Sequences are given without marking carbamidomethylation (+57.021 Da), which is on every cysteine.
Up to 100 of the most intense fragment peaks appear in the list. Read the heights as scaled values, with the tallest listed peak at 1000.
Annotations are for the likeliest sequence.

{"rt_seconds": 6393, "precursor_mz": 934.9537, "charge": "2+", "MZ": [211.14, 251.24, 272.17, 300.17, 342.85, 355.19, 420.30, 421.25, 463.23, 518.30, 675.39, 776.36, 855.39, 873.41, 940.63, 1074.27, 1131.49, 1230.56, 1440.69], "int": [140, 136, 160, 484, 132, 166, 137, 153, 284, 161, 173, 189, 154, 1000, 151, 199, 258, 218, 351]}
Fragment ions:
m/z 211.14: PL internal
m/z 272.17: a2+
m/z 300.17: b2+
m/z 776.36: y6+
m/z 855.39: y7-H2O+
m/z 873.41: y7+
m/z 1131.49: y9+
m/z 1230.56: y10+
m/z 1440.69: y12+
Match: LWEPLVEEPPADQW[Dioxidation]K (35%); something else (65%)
Precursor neutral mass: 1867.893 Da

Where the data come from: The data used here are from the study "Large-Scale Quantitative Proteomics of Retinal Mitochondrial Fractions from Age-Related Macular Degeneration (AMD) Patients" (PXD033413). Sampled organism(s): Homo sapiens. The sample: material: retinal pigment epithelium, organelle-enriched fraction; clinical group: early AMD (Minnesota Grading System stage 2). Protein cleavage by trypsin. MS/MS acquired on Orbitrap Fusion Lumos.